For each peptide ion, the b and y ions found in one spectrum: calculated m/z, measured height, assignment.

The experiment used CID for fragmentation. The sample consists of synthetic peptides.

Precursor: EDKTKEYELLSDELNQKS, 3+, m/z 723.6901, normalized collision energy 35
234.145 = 6% "y2"
245.077 = 1% "b2"
295.169 = 1% "y5++"
359.690 = 1% "y6++"
362.203 = 4% "y3"
366.182 = 1% "b6++"
373.172 = 1% "b3"
417.204 = 1% "y7++"
447.714 = 1% "b7++"
460.720 = 3% "y8++"
474.219 = 1% "b4"
476.246 = 38% "y4"
512.235 = 2% "b8++"
517.262 = 6% "y9++"
568.777 = 10% "b9++"
573.804 = 3% "y10++"
589.330 = 21% "y5"
602.314 = 31% "b5"
625.319 = 19% "b10++"
638.325 = 1% "y11++"
668.835 = 16% "b11++"
718.373 = 1% "y6"
719.857 = 1% "y12++"
726.349 = 1% "b12++"
731.357 = 1% "b6"
784.378 = 1% "y13++"
790.870 = 19% "b13++"
833.400 = 39% "y7"
847.412 = 41% "b14++"
848.425 = 12% "y14++"
894.420 = 7% "b7"
898.949 = 8% "y15++"
904.433 = 33% "b15++"
920.432 = 100% "y8"
962.997 = 1% "y16++"
968.463 = 86% "b16++"
1020.510 = 1% "y17++"
1023.463 = 11% "b8"
1032.510 = 4% "b17++"
1033.516 = 33% "y9"
1136.547 = 6% "b9"
1146.600 = 7% "y10"
1249.631 = 3% "b10"
1275.643 = 1% "y11"
1336.663 = 1% "b11"
1438.706 = 1% "y12"
1451.690 = 1% "b12"
1567.749 = 1% "y13"
1580.733 = 1% "b13"
1693.817 = 1% "b14"

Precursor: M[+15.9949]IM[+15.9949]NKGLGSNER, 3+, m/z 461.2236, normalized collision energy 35
175.119 = 11% "y1"
253.122 = 2% "y4++"
261.127 = 7% "b2"
281.633 = 7% "y5++"
304.162 = 3% "y2"
338.175 = 3% "y6++"
354.164 = 4% "b6++"
366.685 = 6% "y7++"
408.162 = 4% "b3"
410.706 = 20% "b7++"
430.733 = 63% "y8++"
482.733 = 5% "b9++"
487.754 = 12% "y9++"
505.237 = 14% "y4"
522.205 = 6% "b4"
561.272 = 100% "y10++"
562.258 = 55% "y5"
604.276 = 11% "b11++"
617.814 = 5% "y11++"
650.300 = 3% "b5"
675.342 = 3% "y6"
707.321 = 10% "b6"
732.363 = 4% "y7"
820.406 = 3% "b7"
860.458 = 1% "y8"
877.427 = 1% "b8"
974.501 = 1% "y9"

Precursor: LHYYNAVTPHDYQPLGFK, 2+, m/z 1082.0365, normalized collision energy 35
351.203 = 3% "y3"
414.214 = 9% "b3"
464.287 = 2% "y4"
530.267 = 1% "b9++"
552.777 = 1% "y9++"
561.340 = 23% "y5"
577.277 = 3% "b4"
598.796 = 1% "b10++"
601.304 = 1% "y10++"
651.828 = 1% "y11++"
656.309 = 1% "b11++"
689.398 = 2% "y6"
691.320 = 5% "b5"
701.362 = 1% "y12++"
736.880 = 1% "y13++"
737.841 = 1% "b12++"
762.357 = 16% "b6"
793.902 = 2% "y14++"
801.870 = 2% "b13++"
850.397 = 1% "b14++"
852.461 = 22% "y7"
861.425 = 41% "b7"
875.433 = 3% "y15++"
906.939 = 2% "b15++"
935.450 = 8% "b16++"
962.473 = 40% "b8"
967.488 = 8% "y8"
1104.547 = 10% "y9"
1196.585 = 5% "b10"
1201.600 = 100% "y10"
1302.648 = 65% "y11"
1311.612 = 16% "b11"
1401.716 = 21% "y12"
1472.753 = 13% "y13"
1474.675 = 6% "b12"
1586.796 = 13% "y14"
1602.734 = 25% "b13"
1699.786 = 1% "b14"
1749.859 = 11% "y15"
1812.870 = 5% "b15"
1869.892 = 1% "b16"
1912.923 = 5% "y16"

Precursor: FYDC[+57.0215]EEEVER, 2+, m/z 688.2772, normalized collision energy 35
304.162 = 8% "y2"
311.139 = 14% "b2"
403.230 = 10% "y3"
426.166 = 9% "b3"
475.698 = 1% "y7++"
532.273 = 12% "y4"
533.211 = 5% "y8++"
586.197 = 4% "b4"
614.743 = 8% "y9++"
661.315 = 19% "y5"
715.239 = 6% "b5"
790.358 = 16% "y6"
844.282 = 6% "b6"
950.388 = 23% "y7"
973.324 = 7% "b7"
1065.415 = 100% "y8"
1072.393 = 7% "b8"
1201.435 = 6% "b9"
1228.479 = 3% "y9"